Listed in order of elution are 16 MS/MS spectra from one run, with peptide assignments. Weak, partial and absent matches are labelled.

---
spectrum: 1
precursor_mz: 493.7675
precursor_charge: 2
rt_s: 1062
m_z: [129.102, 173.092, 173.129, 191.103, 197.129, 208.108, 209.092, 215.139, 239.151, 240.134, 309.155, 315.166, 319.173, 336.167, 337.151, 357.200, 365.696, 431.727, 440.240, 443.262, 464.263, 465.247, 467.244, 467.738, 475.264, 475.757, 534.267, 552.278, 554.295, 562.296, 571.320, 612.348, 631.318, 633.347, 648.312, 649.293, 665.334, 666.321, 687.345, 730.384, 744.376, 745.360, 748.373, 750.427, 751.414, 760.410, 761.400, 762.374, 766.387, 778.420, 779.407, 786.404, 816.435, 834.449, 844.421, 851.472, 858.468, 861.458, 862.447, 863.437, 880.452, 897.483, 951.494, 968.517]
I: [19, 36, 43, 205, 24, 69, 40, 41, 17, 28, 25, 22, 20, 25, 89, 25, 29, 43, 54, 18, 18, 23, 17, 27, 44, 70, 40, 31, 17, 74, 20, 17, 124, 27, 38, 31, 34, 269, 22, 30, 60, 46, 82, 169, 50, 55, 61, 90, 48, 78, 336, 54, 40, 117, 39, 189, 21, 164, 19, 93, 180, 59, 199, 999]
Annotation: 173.092 y2-H2O, 173.129 a2, 191.103 y2, 315.166 b3, 440.240 b8-H2O++, 554.295 b5-NH3, 571.320 b5, 778.420 b7-H2O, 779.407 b7-NH3, 786.404 y7, 880.452 b8-NH3, 897.483 b8
Assignment: SLNQKPQTA (likely)

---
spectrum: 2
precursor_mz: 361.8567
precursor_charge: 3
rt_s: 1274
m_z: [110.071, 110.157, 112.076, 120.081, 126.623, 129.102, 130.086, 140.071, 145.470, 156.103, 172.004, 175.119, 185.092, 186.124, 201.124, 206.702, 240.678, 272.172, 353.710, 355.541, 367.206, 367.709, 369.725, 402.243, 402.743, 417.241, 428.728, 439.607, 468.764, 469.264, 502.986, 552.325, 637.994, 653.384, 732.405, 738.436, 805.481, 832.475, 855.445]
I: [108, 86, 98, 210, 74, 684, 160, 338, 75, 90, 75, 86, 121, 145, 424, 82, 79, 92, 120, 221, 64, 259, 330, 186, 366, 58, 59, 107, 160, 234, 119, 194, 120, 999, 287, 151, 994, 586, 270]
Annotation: -
Assignment: none found

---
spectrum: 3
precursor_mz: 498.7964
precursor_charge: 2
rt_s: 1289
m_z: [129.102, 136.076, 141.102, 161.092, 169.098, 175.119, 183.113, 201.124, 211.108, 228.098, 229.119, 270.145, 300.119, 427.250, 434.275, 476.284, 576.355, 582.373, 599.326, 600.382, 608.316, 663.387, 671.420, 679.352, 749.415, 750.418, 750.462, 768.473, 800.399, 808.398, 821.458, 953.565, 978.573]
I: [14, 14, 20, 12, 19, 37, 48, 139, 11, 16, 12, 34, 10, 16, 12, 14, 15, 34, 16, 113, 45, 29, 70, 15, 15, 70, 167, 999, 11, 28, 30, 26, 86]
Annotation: 141.102 int PA-CO, 169.098 int PA, 175.119 y1, 201.124 a2, 211.108 b2-H2O, 229.119 b2, 270.145 int PAT, 434.275 y8++, 582.373 y5-H2O, 600.382 y5, 671.420 y6, 750.462 y7-H2O, 768.473 y7
Assignment: EVPATPVKR (very likely)
Molecular formula: C44H77N13O13
Backbone bonds with an ion: 5 of 8
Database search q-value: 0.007

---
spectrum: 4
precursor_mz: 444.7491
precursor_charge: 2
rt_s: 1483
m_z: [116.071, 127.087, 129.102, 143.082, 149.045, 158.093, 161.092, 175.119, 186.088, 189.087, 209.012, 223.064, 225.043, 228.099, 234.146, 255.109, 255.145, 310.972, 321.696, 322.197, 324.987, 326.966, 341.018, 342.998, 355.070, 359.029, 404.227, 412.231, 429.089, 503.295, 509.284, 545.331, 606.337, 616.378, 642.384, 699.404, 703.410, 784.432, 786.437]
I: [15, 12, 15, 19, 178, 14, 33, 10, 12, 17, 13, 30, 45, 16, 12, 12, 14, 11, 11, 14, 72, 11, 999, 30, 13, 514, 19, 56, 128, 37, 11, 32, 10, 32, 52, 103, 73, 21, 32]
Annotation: 158.093 a2, 175.119 y1, 186.088 b2, 255.109 b3-H2O, 404.227 y4, 503.295 y5, 616.378 y6, 703.410 y7
Assignment: NASIVAASR (very likely)
Molecular formula: C36H65N13O13
Backbone bonds with an ion: 5 of 8
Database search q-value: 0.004

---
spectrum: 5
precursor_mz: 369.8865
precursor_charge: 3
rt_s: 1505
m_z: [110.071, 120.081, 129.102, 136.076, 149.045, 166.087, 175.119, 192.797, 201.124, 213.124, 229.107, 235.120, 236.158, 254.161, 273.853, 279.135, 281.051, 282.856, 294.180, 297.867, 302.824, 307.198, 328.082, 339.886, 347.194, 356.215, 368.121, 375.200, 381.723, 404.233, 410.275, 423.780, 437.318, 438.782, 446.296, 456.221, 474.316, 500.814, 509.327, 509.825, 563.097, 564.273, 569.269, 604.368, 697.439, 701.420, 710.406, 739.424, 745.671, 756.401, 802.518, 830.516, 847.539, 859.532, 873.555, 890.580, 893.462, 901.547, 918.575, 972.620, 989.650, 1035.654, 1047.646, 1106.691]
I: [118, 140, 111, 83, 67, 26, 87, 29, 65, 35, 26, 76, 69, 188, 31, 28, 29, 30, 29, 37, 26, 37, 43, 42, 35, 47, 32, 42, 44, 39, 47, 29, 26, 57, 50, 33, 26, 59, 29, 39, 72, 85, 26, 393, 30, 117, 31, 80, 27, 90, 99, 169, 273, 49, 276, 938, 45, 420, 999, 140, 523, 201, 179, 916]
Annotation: -
Assignment: unidentified

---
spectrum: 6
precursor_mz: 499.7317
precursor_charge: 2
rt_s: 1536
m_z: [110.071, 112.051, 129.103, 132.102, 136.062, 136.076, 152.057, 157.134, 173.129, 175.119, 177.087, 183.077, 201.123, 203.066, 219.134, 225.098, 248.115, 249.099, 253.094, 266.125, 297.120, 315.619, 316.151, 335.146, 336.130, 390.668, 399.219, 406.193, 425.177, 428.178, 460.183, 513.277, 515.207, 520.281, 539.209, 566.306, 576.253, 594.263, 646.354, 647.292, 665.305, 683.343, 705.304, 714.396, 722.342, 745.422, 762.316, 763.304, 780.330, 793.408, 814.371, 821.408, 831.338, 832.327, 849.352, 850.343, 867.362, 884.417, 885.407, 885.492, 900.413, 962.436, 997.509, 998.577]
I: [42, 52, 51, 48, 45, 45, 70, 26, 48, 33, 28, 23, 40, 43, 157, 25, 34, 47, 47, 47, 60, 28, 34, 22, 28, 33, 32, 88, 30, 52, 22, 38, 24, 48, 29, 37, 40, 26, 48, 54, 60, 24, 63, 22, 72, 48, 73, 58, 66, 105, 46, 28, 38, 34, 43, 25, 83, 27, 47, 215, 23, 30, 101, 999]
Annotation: 110.071 imm(H), 132.102 y1, 201.123 y2-H2O, 219.134 y2, 248.115 b2-H2O, 249.099 b2-NH3, 266.125 b2, 316.151 y3-H2O, 335.146 b3-H2O, 336.130 b3-NH3, 390.668 b8++, 425.177 b9-H2O++, 428.178 int PGSAD, 515.207 int PGSADS, 576.253 b6-H2O, 594.263 b6, 647.292 b7-H2O, 665.305 b7, 762.316 b8-H2O, 763.304 b8-NH3, 780.330 b8, 849.352 b9-H2O, 850.343 b9-NH3, 867.362 b9
Assignment: QHSPGSADSL (very likely)
Molecular formula: C40H63N13O17
Backbone bonds with an ion: 5 of 9
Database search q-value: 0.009

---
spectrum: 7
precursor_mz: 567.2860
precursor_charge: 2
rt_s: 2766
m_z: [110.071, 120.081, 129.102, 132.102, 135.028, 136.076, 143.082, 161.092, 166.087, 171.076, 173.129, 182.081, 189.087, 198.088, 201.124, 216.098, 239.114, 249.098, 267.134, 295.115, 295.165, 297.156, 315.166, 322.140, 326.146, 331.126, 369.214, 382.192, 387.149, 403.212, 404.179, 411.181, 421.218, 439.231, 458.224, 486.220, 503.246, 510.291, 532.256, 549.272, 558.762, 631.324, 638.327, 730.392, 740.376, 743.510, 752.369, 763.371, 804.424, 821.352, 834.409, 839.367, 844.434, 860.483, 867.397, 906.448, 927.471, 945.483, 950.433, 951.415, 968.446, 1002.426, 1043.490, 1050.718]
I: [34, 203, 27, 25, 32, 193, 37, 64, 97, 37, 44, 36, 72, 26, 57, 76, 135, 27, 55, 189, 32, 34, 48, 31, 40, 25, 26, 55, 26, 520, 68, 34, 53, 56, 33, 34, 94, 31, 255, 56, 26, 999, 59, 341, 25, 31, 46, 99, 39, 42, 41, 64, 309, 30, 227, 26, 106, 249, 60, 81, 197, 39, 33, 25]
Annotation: 161.092 a2, 171.076 b2-H2O, 189.087 b2, 198.088 int TN-H2O, 216.098 int TN, 297.156 int TNV-H2O, 315.166 int TNV, 387.149 b4-NH3, 403.212 y3, 404.179 b4, 486.220 b5-NH3, 503.246 b5, 532.256 y4, 631.324 y5, 730.392 y6, 844.434 y7, 927.471 y8-H2O, 945.483 y8
Assignment: TSTNVVEPRM (near certain)
Molecular formula: C46H80N14O17S
Backbone bonds with an ion: 6 of 9
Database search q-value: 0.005

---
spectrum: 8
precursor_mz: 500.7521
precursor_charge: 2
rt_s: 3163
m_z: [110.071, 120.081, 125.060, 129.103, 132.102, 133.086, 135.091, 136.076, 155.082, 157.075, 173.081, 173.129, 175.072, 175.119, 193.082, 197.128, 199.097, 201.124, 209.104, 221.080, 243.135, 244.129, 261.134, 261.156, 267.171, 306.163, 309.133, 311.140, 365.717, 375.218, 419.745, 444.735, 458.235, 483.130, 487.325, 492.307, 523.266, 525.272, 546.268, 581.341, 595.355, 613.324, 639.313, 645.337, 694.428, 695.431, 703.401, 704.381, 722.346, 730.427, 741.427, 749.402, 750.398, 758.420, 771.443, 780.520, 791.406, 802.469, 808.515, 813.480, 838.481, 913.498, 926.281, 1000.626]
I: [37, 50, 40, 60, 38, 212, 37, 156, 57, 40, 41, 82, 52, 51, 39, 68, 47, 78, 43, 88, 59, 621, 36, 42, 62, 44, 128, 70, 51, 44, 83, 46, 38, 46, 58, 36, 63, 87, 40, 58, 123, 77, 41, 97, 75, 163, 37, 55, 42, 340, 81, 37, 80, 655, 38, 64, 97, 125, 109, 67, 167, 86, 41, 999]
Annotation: -
Assignment: none found

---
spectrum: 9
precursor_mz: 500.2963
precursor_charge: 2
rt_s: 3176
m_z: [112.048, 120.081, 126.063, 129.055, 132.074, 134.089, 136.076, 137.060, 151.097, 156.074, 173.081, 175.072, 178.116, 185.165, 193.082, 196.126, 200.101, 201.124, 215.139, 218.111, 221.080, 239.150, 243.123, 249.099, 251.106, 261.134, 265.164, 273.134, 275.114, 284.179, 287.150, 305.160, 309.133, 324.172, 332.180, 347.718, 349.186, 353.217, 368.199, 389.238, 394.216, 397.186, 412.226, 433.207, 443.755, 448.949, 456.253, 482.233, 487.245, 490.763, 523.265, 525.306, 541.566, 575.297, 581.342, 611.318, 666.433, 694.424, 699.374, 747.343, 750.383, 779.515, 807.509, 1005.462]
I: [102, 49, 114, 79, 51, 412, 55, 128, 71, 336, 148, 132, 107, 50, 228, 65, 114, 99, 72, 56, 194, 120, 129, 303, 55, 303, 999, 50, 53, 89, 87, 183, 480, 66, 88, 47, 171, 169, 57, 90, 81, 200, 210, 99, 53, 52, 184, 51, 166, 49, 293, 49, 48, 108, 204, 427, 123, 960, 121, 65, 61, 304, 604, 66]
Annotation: -
Assignment: unassigned

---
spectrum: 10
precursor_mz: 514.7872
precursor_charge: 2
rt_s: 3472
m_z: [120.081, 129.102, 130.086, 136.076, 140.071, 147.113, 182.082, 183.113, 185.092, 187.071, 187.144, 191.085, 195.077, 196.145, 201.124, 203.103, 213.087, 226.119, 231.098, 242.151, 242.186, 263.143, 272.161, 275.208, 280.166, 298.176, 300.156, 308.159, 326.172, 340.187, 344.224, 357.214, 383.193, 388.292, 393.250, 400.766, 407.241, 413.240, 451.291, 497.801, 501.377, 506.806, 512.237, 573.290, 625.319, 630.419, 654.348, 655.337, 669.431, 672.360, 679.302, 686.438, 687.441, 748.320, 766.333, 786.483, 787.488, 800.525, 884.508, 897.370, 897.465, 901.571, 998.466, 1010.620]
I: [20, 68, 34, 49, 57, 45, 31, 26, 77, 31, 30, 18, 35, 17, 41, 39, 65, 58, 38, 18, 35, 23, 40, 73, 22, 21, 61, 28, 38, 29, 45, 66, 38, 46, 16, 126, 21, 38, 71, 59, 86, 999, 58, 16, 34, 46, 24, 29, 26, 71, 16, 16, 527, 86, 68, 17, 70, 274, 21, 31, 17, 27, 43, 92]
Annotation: 201.124 a2, 242.151 y2-H2O, 340.187 b3-NH3, 357.214 b3, 573.290 y5, 654.348 b6-H2O, 655.337 b6-NH3, 672.360 b6, 897.465 b8
Assignment: DIKVTDPQL (toss-up); or TPVLSSSQPL (long shot)

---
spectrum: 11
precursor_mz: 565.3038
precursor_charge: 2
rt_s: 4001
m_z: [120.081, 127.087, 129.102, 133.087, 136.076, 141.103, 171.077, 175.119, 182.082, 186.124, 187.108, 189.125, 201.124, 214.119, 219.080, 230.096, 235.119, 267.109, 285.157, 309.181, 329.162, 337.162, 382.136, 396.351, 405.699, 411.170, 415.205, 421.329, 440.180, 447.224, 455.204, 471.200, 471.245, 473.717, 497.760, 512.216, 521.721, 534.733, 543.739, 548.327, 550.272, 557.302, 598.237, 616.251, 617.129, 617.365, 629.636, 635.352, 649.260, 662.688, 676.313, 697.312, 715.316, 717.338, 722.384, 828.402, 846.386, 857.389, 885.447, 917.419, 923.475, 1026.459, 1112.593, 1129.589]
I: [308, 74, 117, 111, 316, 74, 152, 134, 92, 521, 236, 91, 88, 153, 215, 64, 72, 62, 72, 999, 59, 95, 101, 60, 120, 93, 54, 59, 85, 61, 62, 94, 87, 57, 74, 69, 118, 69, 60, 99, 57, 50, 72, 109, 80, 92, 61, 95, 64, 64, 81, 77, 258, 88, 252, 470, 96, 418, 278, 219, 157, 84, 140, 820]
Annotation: 189.125 y2, 267.109 b2, 382.136 b3, 405.699 b7-H2O++, 471.245 b8++, 497.760 b9-H2O++, 598.237 b5-H2O, 616.251 b5, 697.312 b6-H2O, 715.316 b6, 828.402 b7, 923.475 b8-H2O
Assignment: EHDPHVLLAV (very likely)
Molecular formula: C51H80N14O15
Backbone bonds with an ion: 6 of 9
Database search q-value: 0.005

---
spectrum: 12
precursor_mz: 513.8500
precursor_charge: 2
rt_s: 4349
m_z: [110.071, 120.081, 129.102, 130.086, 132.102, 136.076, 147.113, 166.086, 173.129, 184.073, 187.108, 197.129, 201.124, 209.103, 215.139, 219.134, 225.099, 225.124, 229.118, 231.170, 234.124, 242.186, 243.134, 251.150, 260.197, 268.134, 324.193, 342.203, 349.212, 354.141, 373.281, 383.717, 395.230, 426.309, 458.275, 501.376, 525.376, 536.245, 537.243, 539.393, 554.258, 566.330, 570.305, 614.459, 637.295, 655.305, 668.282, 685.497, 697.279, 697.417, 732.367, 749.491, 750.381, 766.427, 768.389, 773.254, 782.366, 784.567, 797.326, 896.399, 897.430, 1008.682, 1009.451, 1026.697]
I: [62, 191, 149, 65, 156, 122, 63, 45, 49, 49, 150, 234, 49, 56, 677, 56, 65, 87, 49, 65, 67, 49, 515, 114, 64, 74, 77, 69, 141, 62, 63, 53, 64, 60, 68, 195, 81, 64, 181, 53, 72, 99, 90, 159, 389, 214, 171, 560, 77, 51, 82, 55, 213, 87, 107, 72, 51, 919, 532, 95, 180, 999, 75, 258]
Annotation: 129.102 y1-H2O, 130.086 y1-NH3, 147.113 y1, 215.139 a2, 225.124 b2-H2O, 242.186 y2-H2O, 243.134 b2, 260.197 y2, 324.193 b3-H2O, 342.203 b3, 373.281 y3, 395.230 b4-H2O, 426.309 int AIKI, 501.376 y4, 614.459 y5, 685.497 y6, 749.491 b7-H2O, 784.567 y7, 1026.697 precursor
Assignment: EIVAIKILK (likely); or ELVAIKIIK (long shot)
Probably mixed in: SHETVTIEL (2+), giving 132.102 y1, 225.099 b2, 354.141 b3, 554.258 b5, 655.305 b6, 768.389 b7, 897.430 b8

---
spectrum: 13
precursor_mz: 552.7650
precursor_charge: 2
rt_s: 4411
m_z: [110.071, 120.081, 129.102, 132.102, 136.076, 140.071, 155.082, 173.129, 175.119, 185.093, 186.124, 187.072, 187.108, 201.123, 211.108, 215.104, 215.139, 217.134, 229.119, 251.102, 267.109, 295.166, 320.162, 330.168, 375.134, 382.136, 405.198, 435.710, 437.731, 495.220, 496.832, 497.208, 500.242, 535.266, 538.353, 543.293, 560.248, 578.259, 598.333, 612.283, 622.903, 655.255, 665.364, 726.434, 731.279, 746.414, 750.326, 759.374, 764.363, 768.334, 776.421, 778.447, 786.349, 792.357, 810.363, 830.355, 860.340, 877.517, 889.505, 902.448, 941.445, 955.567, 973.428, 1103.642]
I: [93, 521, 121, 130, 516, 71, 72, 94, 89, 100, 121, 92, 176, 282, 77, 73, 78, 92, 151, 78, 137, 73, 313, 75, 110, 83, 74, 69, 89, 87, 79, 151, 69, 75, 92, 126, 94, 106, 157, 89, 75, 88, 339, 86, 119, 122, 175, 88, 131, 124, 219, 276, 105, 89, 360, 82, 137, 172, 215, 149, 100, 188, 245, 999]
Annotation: 110.071 imm(H), 132.102 y1, 136.076 imm(Y), 267.109 b2, 295.166 y2, 382.136 b3, 495.220 b4, 578.259 b5-H2O, 792.357 b7-H2O, 810.363 b7, 973.428 b8
Assignment: EHDITVDYI (very likely)
Molecular formula: C49H73N11O18
Backbone bonds with an ion: 5 of 8
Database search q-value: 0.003

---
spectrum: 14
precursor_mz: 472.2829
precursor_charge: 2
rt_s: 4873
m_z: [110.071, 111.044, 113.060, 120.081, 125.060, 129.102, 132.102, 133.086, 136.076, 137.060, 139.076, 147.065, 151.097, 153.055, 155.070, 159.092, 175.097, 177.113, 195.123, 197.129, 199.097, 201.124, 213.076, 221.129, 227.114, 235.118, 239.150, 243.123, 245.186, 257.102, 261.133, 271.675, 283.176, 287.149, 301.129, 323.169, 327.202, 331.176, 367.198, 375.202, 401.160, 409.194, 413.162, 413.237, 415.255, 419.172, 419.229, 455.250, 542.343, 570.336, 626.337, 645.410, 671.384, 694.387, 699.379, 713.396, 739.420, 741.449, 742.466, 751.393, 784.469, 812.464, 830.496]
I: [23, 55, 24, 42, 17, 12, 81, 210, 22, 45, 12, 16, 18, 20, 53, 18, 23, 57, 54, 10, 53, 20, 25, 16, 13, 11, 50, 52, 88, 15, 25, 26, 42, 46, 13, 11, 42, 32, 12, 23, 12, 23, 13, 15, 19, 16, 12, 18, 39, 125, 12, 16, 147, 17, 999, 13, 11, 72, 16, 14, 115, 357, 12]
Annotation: -
Assignment: unassigned

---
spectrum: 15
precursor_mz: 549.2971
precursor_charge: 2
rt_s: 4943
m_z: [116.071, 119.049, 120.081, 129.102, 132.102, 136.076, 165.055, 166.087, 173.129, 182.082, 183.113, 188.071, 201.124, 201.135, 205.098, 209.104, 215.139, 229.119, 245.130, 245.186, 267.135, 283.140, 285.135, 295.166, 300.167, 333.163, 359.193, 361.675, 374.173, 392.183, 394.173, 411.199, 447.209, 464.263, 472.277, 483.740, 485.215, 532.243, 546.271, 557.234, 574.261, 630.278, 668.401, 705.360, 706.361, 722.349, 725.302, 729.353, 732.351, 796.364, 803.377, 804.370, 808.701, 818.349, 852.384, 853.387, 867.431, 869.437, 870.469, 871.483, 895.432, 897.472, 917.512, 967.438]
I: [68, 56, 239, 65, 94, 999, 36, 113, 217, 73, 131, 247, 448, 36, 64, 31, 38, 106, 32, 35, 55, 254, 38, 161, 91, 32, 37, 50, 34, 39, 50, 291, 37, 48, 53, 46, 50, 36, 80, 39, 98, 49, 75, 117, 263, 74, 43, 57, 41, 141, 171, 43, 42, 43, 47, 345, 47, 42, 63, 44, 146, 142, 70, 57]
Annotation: -
Assignment: unidentified

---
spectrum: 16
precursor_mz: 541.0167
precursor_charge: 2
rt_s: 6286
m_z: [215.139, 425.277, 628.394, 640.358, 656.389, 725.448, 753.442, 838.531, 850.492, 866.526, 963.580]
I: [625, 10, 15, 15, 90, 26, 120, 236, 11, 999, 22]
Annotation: -
Assignment: no confident match

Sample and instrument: The sample comes from Homo sapiens. The peptides were not produced by a protease digestion step. The instrument was Orbitrap Ascend.